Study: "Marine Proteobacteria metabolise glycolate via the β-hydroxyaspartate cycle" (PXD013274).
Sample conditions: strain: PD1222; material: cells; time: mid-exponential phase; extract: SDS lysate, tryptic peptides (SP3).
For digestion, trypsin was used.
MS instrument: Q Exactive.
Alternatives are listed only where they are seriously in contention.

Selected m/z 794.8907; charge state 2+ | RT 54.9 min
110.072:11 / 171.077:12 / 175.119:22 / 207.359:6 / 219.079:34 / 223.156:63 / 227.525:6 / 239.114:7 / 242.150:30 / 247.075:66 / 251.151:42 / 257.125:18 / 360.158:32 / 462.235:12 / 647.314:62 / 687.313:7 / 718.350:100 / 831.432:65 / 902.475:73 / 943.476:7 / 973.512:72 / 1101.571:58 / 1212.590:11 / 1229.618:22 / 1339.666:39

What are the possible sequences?
DMLQQAAIAGQSAER, 0.99

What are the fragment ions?
175.119,y1
219.079,a2
242.150,int(LQ)
247.075,b2
257.125,int(QQ)
360.158,b3
462.235,y4
647.314,y6
687.313,b6
718.350,y7
831.432,y8
902.475,y9
973.512,y10
1101.571,y11
1212.590,y12-NH3
1229.618,y12

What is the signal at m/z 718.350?
You are looking at y7 at m/z 718.350, which corresponds to the last 7 residues (AGQSAER), charge 1+.

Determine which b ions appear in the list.
b2, b3 and b6.